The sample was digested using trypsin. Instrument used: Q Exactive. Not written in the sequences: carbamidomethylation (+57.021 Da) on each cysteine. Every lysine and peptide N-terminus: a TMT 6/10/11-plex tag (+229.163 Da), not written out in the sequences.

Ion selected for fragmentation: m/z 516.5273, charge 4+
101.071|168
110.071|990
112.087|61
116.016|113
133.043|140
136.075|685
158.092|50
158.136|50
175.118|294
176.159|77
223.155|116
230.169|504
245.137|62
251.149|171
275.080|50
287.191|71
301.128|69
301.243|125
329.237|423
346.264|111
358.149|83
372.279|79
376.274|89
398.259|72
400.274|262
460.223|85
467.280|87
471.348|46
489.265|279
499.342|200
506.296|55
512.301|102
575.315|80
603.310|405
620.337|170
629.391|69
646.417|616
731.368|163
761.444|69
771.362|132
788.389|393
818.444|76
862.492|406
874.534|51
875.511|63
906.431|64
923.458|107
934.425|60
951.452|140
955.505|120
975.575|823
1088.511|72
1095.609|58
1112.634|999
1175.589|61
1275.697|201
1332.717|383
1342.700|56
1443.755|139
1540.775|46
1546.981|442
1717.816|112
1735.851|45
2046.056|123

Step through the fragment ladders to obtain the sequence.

With a charge of 4+, the precursor at m/z 516.5273 amounts to 2062.080 Da as a neutral molecule.

Series: y; read from: C-terminus; start: water plus a proton (19.018):
y1 175.118: +156.100 = R
y3 646.417: +471.299 = a gap that could be K(+229.16) + N
y4 761.444: +115.027 = D
y5 862.492: +101.048 = T
y6 975.575: +113.083 = L/I
y7 1112.634: +137.059 = H
y8 1275.697: +163.063 = Y
y9 1332.717: +57.020 = G
Mass difference, last y ion to MH+: 730.37 = a gap, left open

Take a proton (1.007) as the start and read the b series from the N-terminus:
b1 329.237: +328.230 = V with the terminal +229.16
b2 489.265: +160.028 = C(+57.02)
b3 603.310: +114.045 = N
b4 731.368: +128.058 = Q
b5 788.389: +57.021 = G
b6 951.452: +163.063 = Y
b7 1088.511: +137.059 = H

That gives VCNQGYHLTD(471.299 Da)R; these steps do not settle the rest. Each L may be isoleucine.

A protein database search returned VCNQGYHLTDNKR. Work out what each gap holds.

471.299 = NK(tmt) (calculated 471.301)
Whole peptide: calculated 2062.078 Da, measured 2062.080.

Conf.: 99%
What each peak is: imm. Q (101.071), imm. H (110.071), imm. R-NH3 (112.087), imm. C(cam) (133.043), imm. Y (136.075), y_1-NH3 (158.092), y_1 (175.118), HL-CO internal (223.155), whole tag (230.169), HL internal (251.149), CN internal (275.080), YH internal (301.128), a_1 (301.243), b_1 (329.237), GYH internal (358.149), b_2 (489.265), a_3 (575.315), b_3 (603.310), y_3-NH3 (629.391), y_3 (646.417), b_4 (731.368), y_4 (761.444), b_5-NH3 (771.362), b_5 (788.389), y_5 (862.492), a_6 (923.458), b_6-NH3 (934.425), b_6 (951.452), y_6 (975.575), b_7 (1088.511), y_7-NH3 (1095.609), y_7 (1112.634), y_8 (1275.697), y_9 (1332.717), y_10-NH3 (1443.755), y_12-NH3 (1717.816)